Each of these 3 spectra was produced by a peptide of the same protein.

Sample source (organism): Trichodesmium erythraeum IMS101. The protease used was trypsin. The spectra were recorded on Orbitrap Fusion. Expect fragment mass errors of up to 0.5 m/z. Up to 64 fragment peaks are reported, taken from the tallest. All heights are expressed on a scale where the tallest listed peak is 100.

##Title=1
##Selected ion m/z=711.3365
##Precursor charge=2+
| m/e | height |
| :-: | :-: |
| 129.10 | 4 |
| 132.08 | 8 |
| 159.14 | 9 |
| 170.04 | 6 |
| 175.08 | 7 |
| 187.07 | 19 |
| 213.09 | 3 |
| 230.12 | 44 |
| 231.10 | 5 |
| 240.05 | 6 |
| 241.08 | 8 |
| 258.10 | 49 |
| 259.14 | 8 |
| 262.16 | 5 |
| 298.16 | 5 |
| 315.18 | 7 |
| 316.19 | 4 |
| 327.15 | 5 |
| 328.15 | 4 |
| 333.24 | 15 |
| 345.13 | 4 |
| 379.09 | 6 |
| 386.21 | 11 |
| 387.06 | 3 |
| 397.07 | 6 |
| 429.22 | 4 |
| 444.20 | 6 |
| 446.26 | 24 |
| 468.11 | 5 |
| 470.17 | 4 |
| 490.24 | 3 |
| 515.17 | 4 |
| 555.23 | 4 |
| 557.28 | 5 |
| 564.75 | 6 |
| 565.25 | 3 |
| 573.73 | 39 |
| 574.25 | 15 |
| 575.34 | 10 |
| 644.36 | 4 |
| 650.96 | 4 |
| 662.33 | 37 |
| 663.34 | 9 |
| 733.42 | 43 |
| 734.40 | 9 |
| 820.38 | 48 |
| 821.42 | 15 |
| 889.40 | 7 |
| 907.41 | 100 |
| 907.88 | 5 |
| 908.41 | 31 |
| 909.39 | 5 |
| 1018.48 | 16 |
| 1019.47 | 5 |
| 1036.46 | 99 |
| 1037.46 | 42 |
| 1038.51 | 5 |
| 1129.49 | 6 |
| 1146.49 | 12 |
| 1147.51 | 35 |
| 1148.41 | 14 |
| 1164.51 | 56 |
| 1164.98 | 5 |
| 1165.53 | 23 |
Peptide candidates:
- AWQESSASELASR 0.99
Identified fragments: 159.14 [immonium W], 175.08 [y1], 230.12 [a2], 240.05 [b2-H2O], 241.08 [b2-NH3], 258.10 [b2], 262.16 [y2], 315.18 [y3-H2O], 333.24 [y3], 386.21 [b3], 387.06 [b3 iso1], 429.22 [y4-NH3], 446.26 [y4], 515.17 [b4], 557.28 [y5-H2O], 574.25 [a5], 575.34 [y5], 644.36 [y6-H2O], 662.33 [y6], 663.34 [y6 iso1], 733.42 [y7], 734.40 [y7 iso1], 820.38 [y8], 821.42 [y8 iso1], 889.40 [y9-H2O], 907.41 [y9], 1018.48 [y10-H2O], 1036.46 [y10], 1037.46 [y10 iso1], 1146.49 [y11-H2O], 1147.51 [y11-NH3], 1148.41 [y11-NH3 iso1], 1164.51 [y11]

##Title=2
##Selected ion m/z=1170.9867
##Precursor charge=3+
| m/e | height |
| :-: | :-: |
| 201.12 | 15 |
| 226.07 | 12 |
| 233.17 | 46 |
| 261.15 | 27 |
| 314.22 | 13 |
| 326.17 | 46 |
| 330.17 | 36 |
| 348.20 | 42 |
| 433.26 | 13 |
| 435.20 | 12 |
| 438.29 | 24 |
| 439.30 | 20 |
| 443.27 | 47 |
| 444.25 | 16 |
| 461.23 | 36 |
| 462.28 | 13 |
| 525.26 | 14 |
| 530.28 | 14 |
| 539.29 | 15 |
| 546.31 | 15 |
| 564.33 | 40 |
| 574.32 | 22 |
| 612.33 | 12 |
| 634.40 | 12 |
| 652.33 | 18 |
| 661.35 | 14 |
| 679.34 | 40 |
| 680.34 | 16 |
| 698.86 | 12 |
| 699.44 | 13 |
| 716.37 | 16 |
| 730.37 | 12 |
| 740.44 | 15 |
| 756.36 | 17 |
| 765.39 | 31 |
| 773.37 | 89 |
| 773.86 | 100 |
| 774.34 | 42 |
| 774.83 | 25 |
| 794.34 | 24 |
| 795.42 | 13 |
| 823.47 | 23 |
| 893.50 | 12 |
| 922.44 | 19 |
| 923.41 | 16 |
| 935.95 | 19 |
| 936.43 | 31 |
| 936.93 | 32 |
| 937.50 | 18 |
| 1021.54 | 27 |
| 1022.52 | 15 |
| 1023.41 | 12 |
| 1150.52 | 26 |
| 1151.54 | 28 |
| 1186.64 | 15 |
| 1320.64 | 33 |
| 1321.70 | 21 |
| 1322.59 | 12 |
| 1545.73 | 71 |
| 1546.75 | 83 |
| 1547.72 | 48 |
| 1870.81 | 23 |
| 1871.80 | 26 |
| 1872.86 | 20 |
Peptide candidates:
- FISLISSKPVIQTLLPLDPQGLEVKDDEIFR 0.99
Identified fragments: 233.17 [a2], 261.15 [b2], 330.17 [b3-H2O], 348.20 [b3], 433.26 [a4], 435.20 [y3], 443.27 [b4-H2O], 444.25 [b4-H2O iso1], 461.23 [b4], 462.28 [b4 iso1], 546.31 [y4-H2O or a5], 564.33 [y4], 574.32 [b5], 661.35 [b6 or y5-H2O], 679.34 [y5], 680.34 [y5 iso1], 730.37 [b7-H2O], 773.86 [y13++], 794.34 [y6], 795.42 [y6 iso1], 922.44 [y7], 936.43 [y16++], 1021.54 [y8], 1022.52 [y8 iso1], 1150.52 [y9], 1320.64 [y11], 1321.70 [y11 iso1], 1545.73 [y13], 1546.75 [y13 iso1], 1870.81 [y16], 1871.80 [y16 iso1]

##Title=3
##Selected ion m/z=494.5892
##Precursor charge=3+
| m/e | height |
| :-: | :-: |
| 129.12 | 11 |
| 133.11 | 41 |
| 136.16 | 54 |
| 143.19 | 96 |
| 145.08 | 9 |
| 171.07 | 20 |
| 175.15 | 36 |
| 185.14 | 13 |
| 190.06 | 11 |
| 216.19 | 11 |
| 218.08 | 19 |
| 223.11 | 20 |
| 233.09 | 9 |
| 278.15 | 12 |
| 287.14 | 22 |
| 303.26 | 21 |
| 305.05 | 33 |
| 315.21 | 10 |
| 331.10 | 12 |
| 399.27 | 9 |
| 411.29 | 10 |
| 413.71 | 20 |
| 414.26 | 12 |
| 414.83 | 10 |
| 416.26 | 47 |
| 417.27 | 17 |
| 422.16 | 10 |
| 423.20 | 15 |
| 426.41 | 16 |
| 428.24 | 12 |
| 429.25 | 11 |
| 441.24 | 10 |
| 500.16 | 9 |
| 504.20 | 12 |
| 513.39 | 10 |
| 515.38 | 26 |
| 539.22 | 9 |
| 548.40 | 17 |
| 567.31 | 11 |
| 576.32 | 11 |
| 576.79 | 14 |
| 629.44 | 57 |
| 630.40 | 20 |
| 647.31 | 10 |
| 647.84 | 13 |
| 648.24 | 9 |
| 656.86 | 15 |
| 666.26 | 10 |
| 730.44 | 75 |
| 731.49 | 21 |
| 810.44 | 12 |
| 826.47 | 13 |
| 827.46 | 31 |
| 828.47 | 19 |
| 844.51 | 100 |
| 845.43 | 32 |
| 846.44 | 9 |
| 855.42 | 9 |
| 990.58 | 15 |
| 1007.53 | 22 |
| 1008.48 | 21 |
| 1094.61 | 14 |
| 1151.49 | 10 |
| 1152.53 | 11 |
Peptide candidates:
- GLC[Carbamidomethyl]GSYNTNVIKR 0.99
Identified fragments: 136.16 [immonium Y], 143.19 [a2], 171.07 [b2], 175.15 [y1], 303.26 [y2], 315.21 [y5++], 331.10 [b3], 399.27 [y3-NH3], 416.26 [y3], 417.27 [y3 iso1], 504.20 [y8++], 515.38 [y4], 576.79 [y10++], 629.44 [y5], 630.40 [y5 iso1], 730.44 [y6], 731.49 [y6 iso1], 826.47 [y7-H2O], 827.46 [y7-NH3], 828.47 [y7-NH3 iso1], 844.51 [y7], 845.43 [y7 iso1], 990.58 [y8-NH3], 1007.53 [y8], 1094.61 [y9]

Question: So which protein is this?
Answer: ATP synthase gamma chain (atpG, Q112Z7).

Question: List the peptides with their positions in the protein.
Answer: GLCGSYNTNVIKR (88-100), FISLISSKPVIQTLLPLDPQGLEVKDDEIFR (177-207), AWQESSASELASR (258-270).

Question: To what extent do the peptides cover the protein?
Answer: 57 of 314 residues; coverage 18%.